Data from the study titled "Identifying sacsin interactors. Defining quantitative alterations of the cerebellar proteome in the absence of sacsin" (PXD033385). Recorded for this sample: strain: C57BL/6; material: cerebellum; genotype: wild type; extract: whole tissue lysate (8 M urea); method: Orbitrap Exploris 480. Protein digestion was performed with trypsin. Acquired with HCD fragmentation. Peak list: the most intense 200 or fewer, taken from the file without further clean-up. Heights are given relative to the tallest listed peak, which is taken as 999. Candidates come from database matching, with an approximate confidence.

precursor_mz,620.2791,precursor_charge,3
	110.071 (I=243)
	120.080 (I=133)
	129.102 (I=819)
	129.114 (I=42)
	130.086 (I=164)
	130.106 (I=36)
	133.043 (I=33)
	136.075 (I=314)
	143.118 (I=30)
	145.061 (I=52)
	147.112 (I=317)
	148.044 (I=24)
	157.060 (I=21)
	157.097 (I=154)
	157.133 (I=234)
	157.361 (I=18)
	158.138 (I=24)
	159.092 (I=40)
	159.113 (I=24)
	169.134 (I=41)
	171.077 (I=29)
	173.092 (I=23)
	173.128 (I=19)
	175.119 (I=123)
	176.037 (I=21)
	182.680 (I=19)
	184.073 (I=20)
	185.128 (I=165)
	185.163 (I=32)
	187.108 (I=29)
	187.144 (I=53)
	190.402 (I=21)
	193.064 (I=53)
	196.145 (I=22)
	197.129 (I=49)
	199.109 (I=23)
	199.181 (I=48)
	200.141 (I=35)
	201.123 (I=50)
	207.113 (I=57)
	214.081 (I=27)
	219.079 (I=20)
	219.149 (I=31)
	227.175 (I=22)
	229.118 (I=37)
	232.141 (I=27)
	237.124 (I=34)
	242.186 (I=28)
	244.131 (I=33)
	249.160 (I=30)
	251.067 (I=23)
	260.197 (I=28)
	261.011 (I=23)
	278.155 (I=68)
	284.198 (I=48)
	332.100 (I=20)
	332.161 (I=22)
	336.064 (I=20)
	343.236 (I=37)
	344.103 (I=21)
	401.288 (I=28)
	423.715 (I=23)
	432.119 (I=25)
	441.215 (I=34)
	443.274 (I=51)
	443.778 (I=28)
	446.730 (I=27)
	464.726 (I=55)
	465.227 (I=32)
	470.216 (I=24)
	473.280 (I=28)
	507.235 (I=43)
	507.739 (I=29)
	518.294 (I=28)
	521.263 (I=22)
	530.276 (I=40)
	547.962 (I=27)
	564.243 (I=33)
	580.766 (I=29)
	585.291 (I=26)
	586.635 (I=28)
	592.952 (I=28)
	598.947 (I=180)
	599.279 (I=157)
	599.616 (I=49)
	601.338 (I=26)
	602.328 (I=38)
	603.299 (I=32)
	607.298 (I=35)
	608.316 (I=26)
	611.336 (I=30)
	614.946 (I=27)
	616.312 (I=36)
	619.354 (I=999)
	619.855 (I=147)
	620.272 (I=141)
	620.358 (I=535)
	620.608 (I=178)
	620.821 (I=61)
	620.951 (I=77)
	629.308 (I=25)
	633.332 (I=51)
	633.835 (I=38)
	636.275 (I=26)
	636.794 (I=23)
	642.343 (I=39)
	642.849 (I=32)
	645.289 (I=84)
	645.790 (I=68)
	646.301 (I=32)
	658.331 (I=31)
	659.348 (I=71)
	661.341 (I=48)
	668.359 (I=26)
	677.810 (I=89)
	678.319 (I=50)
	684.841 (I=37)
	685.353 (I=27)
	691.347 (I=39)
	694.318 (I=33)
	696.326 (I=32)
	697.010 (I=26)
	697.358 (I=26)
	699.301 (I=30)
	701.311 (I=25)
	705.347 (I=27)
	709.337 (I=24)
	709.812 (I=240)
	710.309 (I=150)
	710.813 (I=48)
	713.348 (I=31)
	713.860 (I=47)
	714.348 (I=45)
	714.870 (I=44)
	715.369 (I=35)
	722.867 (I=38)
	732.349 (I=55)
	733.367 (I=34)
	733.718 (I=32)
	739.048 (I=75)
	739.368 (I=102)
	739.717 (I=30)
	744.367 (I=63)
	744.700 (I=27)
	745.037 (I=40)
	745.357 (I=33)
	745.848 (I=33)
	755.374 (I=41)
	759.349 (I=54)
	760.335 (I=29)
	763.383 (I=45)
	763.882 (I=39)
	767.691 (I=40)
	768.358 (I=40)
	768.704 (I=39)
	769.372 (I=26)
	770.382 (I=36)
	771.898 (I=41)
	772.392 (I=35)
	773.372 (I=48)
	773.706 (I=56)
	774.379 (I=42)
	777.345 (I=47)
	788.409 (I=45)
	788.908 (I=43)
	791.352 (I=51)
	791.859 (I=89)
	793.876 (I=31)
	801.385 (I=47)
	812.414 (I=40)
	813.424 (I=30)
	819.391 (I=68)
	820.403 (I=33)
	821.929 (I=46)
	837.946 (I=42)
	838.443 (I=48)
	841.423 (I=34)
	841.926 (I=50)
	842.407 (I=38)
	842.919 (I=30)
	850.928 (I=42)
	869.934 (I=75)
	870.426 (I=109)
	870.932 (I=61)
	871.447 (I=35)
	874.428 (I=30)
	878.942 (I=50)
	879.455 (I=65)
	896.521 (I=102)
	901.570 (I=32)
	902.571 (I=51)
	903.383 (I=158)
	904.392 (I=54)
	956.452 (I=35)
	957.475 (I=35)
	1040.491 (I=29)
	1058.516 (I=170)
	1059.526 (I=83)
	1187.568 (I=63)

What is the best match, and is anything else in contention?
WRLM[Oxidation]ESHGFEEYMK, almost certain

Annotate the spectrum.
y1 +K at 147.112, y2 +M at 278.155, y3 +Y at 441.215, y5 +EE at 699.301, y7 +GF at 903.383, y9++ +SH at 564.243, b4 at 603.299, b5 +E at 732.349, b6 +S at 819.391, b7 +H at 956.452, b8++ +G at 507.235, b9++ +F at 580.766, b10++ +E at 645.289, b11++ +E at 709.812, b12++ +Y at 791.352, y1-H2O at 129.102, y1-NH3 at 130.086, b4-H2O at 585.291, b5-H2O at 714.348, b6-H2O at 801.385, b7-NH3++ at 470.216, b10-H2O++ at 636.275, b11-NH3++ at 701.311, p-CH4SO+++ at 598.947, immonium H at 110.071, immonium F at 120.080, immonium R at 129.114, immonium Y at 136.075, immonium W at 159.092, y1-H2O M+1 at 130.106, b8++ M+1 at 507.739, p-CH4SO+++ M+1 at 599.279, p-CH4SO+++ M+2 at 599.616, b10++ M+1 at 645.790, b11++ M+1 at 710.309, b11++ M+2 at 710.813, b12++ M+1 at 791.859, y7 M+1 at 904.392

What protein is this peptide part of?
Fatty acid-binding protein 5 (Fabp5, Q05816, Mus musculus), residues 11 to 24.

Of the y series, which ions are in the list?
y1, y2, y3, y5, y7 and y9.

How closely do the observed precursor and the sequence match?
The theoretical value, m/z 620.2799, yields a relative error of -1.3 ppm.